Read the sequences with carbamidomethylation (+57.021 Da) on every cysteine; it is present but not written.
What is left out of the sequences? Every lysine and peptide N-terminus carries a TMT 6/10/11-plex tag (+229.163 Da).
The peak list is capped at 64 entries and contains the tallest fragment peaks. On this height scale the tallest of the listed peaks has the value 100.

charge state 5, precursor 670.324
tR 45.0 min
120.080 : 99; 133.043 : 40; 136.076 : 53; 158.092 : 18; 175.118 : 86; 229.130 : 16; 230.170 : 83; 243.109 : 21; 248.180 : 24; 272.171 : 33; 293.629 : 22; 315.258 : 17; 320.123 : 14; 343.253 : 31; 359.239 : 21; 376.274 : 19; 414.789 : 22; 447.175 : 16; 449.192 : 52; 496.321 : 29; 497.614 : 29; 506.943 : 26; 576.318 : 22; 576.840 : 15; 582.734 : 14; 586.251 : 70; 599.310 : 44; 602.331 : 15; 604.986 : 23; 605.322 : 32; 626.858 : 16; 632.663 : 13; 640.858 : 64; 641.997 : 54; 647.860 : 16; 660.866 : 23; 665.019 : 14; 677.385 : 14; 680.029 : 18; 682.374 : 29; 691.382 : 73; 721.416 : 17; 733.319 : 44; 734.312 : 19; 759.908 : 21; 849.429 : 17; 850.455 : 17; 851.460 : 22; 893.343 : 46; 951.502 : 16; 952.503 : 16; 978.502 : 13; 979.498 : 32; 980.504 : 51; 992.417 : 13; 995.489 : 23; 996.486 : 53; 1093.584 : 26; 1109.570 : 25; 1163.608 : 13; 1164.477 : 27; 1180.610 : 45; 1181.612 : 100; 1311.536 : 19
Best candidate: KGLAYCETHYNQLFGDVCFHCNR 99%
Modified residues: only the fixed ones
Chemical formula: C141[13C]8H221N39[15N]2O41S3
Intensity explained: 54%
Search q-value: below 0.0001
From protein: LIM and senescent cell antigen-like-containing domain protein 1 (LIMS1, P48059)
Taxon: Homo sapiens
Neutral mass: 3346.584 Da
Order taken from the database: K1-A4, C6-E7, Y10-N11, G15-D16, C21-N22
Annotation: y1 = 175.118, y3 = 449.192, y4 = 586.251, y4++ = 293.629, y5 = 733.319, y6 = 893.343, y6++ = 447.175, y7 = 992.417, y9 = 1164.477, y9++ = 582.734, y10 = 1311.536, b4++ = 414.789, b5++ = 496.321, b7++ = 640.858, b8++ = 691.382, b9++ = 759.908, b9+++ = 506.943, b11+++ = 599.310, b12+++ = 641.997, y1-NH3 = 158.092, b8-H2O++ = 682.374, internal NQ = 243.109, internal FGD = 320.123, imm F = 120.080, imm C(cam) = 133.043, imm Y = 136.076, whole tag = 230.170

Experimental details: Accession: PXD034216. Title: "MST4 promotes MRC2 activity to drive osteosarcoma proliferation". Source species: Homo sapiens. Sample details: strain: SaOS-2; material: osteosarcoma cells; tmt mix: MST4 overexpression and empty vector control, three replicates each. Cleaved with trypsin. How were the spectra acquired? On Orbitrap Fusion, using HCD.